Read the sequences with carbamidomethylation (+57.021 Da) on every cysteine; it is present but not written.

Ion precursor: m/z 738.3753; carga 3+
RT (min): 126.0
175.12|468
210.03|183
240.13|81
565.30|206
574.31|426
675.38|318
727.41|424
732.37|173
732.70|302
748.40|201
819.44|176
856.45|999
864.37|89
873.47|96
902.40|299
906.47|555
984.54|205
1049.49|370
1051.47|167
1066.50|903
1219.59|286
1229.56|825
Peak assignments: y1 at 175.12, y6 at 748.40, y7 at 819.44, y8 at 906.47, y9 at 1066.50, y10 at 1229.56, b7 at 727.41, b8 at 856.45, b9 at 984.54, b10(2+) at 574.31, b10-H2O(2+) at 565.30, precursor-H2O(3+) at 732.37, precursor-NH3(3+) at 732.70
Assignment: RAVELSAEKYCSASIMLER (highly likely, 90%)
Formula: C93H157N27O31S2
Calculated monoisotopic mass: 2212.0980 Da
Precursor error: +2.7 ppm
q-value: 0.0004
Protein match: OsmC family protein (yhfA, Q88QR3)
Location: 107-125
Protein's organism: Pseudomonas putida
Observed mass: 2212.104 Da
Order taken from the database: R1-A7, S14-E18

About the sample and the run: Source organism: Pseudomonas putida KT2440. The sample: strain: PaW85 (KT2440 isogenic); material: whole cells; genotype: rluA deletion; medium: M9 glucose + casamino acids; time: mid-log phase. Enzyme: trypsin. The peptides were measured on LTQ Orbitrap XL.